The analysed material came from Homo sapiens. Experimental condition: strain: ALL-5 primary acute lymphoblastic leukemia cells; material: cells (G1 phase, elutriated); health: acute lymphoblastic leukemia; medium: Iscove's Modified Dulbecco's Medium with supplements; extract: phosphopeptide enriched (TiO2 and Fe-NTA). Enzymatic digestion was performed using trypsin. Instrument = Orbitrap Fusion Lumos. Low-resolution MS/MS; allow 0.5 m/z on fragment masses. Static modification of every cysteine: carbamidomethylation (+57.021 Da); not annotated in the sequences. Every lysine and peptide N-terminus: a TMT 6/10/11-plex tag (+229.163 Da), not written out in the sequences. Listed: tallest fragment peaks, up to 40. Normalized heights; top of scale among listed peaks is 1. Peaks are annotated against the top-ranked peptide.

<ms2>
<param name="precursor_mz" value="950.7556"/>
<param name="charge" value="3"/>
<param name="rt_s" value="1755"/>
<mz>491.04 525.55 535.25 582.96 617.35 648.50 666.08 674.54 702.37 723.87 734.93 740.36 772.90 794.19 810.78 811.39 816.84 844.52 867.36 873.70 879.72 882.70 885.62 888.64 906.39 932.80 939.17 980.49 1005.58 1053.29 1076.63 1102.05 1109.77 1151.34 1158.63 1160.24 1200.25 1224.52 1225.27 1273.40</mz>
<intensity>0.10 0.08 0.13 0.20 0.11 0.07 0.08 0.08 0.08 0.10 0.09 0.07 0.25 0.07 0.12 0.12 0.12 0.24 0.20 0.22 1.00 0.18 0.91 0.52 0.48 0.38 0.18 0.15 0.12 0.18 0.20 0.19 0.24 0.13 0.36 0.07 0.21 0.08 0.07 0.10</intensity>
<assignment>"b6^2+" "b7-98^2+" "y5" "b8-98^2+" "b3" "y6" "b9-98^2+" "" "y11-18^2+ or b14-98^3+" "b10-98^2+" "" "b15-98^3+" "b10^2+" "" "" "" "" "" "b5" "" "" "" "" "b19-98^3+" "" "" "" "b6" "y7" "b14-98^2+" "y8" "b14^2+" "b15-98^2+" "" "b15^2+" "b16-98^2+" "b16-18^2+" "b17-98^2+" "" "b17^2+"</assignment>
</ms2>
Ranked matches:
1. YSHSYLS[+79.9663]DS[+79.9663]DTEAKLTETNA 85%
Modifications: phosphorylation on S7 and phosphorylation on S9; Calculated monoisotopic mass: 2849.2451 Da; Share of listed intensity explained: 47%; Cleavages seen: 9 of 19; Protein's organism: Homo sapiens; Measured neutral mass: 2849.245 Da